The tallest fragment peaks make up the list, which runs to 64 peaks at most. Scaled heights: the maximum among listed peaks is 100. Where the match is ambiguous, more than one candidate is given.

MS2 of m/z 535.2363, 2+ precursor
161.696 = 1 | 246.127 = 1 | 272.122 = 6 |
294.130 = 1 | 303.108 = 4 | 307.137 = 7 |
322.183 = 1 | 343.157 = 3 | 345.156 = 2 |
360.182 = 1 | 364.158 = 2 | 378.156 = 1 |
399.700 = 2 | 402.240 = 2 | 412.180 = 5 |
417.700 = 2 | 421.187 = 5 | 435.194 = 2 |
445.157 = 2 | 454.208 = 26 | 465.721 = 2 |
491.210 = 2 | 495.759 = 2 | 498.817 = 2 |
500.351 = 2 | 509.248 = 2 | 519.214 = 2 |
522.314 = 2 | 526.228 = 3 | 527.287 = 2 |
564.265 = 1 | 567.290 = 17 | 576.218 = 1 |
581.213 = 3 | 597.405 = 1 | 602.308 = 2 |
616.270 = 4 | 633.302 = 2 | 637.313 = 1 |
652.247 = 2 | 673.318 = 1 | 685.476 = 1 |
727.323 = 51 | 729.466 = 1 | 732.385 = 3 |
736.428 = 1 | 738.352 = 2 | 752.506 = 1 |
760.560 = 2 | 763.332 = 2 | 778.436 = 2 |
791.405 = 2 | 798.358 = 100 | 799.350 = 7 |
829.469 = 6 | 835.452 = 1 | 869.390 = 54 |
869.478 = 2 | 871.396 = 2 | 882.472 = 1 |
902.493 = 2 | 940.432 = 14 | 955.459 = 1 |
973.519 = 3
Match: (+42.01)-SAAAC(+57.02)IFC(+57.02)K
Chance of being right: 99%
Theoretical neutral mass: 1068.4732 Da; Mass error: -14.2 ppm; Share of listed intensity explained: 76%; Bond coverage: 7 of 8; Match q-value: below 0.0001; Taxon: Periconia digitata; Neutral mass: 1068.458 Da
Peaks accounted for: 272.122 is b3; 303.108 is AAC(+57.02) internal; 307.137 is y2; 343.157 is b4; 345.156 is AC(+57.02)I internal; 364.158 is y5^2; 421.187 is C(+57.02)IF internal; 435.194 is y7^2; 454.208 is y3; 526.228 is precursor-H2O^2; 567.290 is y4; 581.213 is C(+57.02)IFC(+57.02) internal; 616.270 is b6; 727.323 is y5; 763.332 is b7; 798.358 is y6; 869.390 is y7; 940.432 is y8

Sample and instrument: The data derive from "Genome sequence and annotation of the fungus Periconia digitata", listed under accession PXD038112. The sample derives from Periconia digitata. Sample conditions: strain: Y3 (CNCM I-4278); material: mycelium. Proteins were proteolysed with trypsin. Acquisition was done on timsTOF Pro.